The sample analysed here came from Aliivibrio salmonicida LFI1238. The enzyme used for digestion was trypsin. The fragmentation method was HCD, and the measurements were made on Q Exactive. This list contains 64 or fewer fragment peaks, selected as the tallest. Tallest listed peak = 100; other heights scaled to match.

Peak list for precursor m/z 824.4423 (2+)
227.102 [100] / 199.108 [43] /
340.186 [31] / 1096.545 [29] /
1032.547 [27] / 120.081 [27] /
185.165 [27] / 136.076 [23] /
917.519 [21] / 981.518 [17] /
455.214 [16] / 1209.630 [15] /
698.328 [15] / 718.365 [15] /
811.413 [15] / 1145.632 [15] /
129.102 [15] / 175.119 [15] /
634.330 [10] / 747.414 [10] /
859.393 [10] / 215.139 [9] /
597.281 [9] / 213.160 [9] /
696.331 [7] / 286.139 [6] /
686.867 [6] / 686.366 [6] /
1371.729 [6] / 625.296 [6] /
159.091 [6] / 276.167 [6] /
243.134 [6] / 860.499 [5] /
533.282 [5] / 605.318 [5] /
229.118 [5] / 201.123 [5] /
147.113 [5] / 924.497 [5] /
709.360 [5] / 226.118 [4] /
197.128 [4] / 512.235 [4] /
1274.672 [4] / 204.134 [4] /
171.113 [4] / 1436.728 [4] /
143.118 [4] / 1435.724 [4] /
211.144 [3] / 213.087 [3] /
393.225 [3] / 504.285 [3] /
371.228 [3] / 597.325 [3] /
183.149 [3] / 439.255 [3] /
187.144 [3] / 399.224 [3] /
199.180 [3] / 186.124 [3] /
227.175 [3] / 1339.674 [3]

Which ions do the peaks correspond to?
- 340.19: IPE internal
- 1096.55: y10
- 1032.55: y10-CH4SO
- 120.08: Imm-F
- 185.17: a2
- 917.52: y9-CH4SO
- 981.52: y9
- 455.21: PELN(+0.98) internal
- 1209.63: y11
- 698.33: y6
- 718.37: y13++
- 811.41: y7
- 1145.63: y11-CH4SO
- 175.12: y1
- 634.33: y6-CH4SO
- 747.41: y7-CH4SO
- 597.28: y5
- 213.16: b2
- 286.14: LN(+0.98)G internal
- 686.87: y13-CH4SO++ 13C
- 686.37: y13-CH4SO++
- 1371.73: y13-CH4SO
- 860.50: y8-CH4SO
- 533.28: y5-CH4SO
- 605.32: y11++
- 924.50: y8
- 709.36: y13-H2O++
- 512.24: PELN(+0.98)G internal
- 1274.67: y12-CH4SO
- 1436.73: y13 13C
- 1435.72: y13
- 393.23: y3
- 439.26: b4
- 399.22: LN(+0.98)GL internal

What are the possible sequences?
VIPELN(+0.98)GLLTGM(+15.99)AFR
ID confidence: 99%